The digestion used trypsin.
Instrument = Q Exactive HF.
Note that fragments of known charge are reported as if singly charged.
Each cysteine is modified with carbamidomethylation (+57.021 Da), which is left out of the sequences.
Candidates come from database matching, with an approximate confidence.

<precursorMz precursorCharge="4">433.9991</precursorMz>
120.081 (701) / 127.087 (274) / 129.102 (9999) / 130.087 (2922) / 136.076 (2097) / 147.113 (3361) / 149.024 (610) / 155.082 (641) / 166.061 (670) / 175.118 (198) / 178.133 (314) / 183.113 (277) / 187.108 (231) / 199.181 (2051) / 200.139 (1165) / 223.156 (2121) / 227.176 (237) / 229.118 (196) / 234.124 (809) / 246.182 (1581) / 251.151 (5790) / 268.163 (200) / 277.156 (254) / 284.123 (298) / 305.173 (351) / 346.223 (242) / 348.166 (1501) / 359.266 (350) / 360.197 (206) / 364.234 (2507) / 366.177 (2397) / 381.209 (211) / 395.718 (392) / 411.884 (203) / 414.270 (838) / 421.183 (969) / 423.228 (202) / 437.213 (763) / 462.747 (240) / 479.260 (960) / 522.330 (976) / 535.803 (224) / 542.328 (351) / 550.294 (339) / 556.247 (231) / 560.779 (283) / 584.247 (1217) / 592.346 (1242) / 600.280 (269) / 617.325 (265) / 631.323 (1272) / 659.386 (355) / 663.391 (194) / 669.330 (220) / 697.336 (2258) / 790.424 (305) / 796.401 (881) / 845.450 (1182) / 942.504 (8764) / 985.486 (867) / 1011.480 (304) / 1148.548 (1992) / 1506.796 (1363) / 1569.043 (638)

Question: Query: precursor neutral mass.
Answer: Evaluating 4 × (m/z − 1.00728) gives 1731.967 Da.

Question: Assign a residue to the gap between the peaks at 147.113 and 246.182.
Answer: The gap amounts to 99.069; the matching residue is valine (V) at residue mass 99.068.

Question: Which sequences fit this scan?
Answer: ILHLDAKPGEHYLVK [99%]

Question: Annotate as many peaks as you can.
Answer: 147.11 is y1 | 246.18 is y2 | 359.27 is y3 | 522.33 is y4 | 659.39 is y5 | 845.45 is y7 | 423.23 is y7++ | 942.50 is y8 | 535.80 is y9++ | 1506.80 is y13 | 227.18 is b2 | 364.23 is b3 | 592.35 is b5 | 663.39 is b6 | 129.10 is y1-H2O | 130.09 is y1-NH3 | 462.75 is y8-H2O++ | 346.22 is b3-H2O | 199.18 is a2 | 284.12 is internal-PGE | 366.18 is internal-HLD | 421.18 is internal-PGEH | 437.21 is internal-HLDA | 479.26 is internal-LHLD | 584.25 is internal-PGEHY | 136.08 is Imm-Y

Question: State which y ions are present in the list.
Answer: y1, y2, y3, y4, y5, y7, y8, y9 and y13.

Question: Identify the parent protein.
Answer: PWWP domain-containing protein (BJF96_g2066, A0AA44WND2), residues 174 to 188; it is shared, with other genes numbering 1.

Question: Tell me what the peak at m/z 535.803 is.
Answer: m/z: 535.803 | Ion: y9++ | Description: the last 9 residues (KPGEHYLVK), charge 2+

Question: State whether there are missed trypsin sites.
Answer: None present.